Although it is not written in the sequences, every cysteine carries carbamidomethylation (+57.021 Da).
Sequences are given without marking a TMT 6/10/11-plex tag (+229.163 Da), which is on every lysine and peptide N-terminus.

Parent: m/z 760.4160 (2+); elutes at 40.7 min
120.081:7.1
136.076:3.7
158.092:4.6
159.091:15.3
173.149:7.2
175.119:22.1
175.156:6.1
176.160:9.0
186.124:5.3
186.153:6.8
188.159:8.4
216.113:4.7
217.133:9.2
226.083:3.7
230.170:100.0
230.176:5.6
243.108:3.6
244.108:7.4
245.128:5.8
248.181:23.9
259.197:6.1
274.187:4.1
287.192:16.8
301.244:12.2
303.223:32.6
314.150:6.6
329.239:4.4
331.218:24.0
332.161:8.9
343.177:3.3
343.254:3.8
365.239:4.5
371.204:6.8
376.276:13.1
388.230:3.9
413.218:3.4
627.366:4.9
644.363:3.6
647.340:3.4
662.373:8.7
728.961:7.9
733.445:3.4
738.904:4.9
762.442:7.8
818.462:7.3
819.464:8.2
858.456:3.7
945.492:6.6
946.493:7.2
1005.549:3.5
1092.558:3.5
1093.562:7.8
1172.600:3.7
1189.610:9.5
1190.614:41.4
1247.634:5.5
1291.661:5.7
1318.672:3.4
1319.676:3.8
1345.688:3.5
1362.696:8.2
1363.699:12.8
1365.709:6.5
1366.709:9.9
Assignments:
* 230.170 = intact tag
* 303.223 = a1
* 331.218 = b1
* 175.119 = y1
* 159.091 = imm W
* 1189.610 = y10
* 332.161 = PFS internal
* 662.373 = b4
* 818.462 = b6
* 946.493 = y8 M+1
* 120.081 = imm F
* 371.204 = y3-NH3
* 314.150 = PFS-H2O internal
* 945.492 = y8
* 158.092 = y1-NH3
* 274.187 = y2
* 388.230 = y3
* 858.456 = y7
* 644.363 = b4-H2O
* 1092.558 = y9
* 343.177 = y5-NH3 2+
Rank 1: TPFSVGWQNVR
Probability: 0.99
PTMs: only the fixed ones
Molecular formula: C67[13C]4H107N18[15N]O18
Monoisotopic mass: 1518.8146 Da
Precursor mass error: +1.9 ppm
Organism: Rattus norvegicus
Neutral mass: 1518.817 Da
Residues whose order the peaks leave open: V5-G6, W7-Q8

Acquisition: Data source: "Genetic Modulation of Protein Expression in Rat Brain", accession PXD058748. Sample species: Rattus norvegicus. Experimental condition: material: whole brain. Digestion of the proteins employed trypsin. Acquisition details: instrument Orbitrap Fusion, fragmentation HCD.